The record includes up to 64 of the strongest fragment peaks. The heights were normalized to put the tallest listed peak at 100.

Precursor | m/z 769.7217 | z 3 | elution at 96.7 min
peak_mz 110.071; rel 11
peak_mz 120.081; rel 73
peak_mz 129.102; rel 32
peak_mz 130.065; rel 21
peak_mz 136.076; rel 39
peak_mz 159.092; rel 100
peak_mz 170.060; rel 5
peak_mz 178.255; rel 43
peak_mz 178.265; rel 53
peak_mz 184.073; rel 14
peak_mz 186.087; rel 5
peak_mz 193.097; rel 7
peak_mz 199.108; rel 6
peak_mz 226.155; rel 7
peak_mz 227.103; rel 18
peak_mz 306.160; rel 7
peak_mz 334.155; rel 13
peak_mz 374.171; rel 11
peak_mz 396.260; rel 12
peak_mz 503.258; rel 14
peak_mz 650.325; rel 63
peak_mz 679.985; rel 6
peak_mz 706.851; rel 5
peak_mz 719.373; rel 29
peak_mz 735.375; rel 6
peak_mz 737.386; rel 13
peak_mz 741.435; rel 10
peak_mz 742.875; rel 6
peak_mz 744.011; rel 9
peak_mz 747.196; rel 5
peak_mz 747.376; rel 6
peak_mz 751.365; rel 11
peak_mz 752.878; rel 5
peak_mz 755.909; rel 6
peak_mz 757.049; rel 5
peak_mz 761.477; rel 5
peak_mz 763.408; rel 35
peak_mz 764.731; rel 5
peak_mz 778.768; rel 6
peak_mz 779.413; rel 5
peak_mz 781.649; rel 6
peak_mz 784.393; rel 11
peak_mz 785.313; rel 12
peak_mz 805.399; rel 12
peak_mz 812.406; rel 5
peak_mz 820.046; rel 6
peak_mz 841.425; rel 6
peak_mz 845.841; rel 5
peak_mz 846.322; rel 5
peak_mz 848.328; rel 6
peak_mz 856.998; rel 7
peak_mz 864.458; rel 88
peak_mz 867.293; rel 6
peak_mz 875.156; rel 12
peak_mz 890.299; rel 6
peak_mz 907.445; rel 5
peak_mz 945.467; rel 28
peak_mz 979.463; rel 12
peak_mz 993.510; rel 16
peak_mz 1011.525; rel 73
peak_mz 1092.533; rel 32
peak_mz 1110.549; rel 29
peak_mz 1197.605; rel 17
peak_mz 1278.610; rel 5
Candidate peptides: {"EPDPKGIPEFWFTIFRNVD": "high, 90%"}
Formula: C110H155N25O30 | Calculated mass: 2306.1372 Da | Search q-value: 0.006 | Protein: Nucleosome assembly protein 1-like 4 (NAP1L4, Q99733) | Order taken from the database: E1-P2, D3-I7, P8-F10, R16-D19
Peak labels:
immonium F	120.081
immonium W	159.092
a2	199.108
int. PK	226.155
b2	227.103
int. FW-CO	306.160
int. FW	334.155
int. PEF	374.171
int. PKGI	396.260
y4	503.258
y5	650.325
b7-H2O	719.373
b7	737.386
y6	763.408
y7	864.458
b9-H2O	945.467
y8-H2O	993.510
y8	1011.525
b10-H2O	1092.533
b10	1110.549
y9	1197.605
b11-H2O	1278.610

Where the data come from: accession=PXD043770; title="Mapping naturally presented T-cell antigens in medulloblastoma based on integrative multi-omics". The sample under study is from Homo sapiens. Conditions of this sample: material: brain tumor tissue; clinical group: medulloblastoma; extract: HLA class II immunoprecipitation (Tü39 and L243). The analysis was done without digesting the sample with a protease. MS/MS on Orbitrap Fusion Lumos, fragmentation by HCD.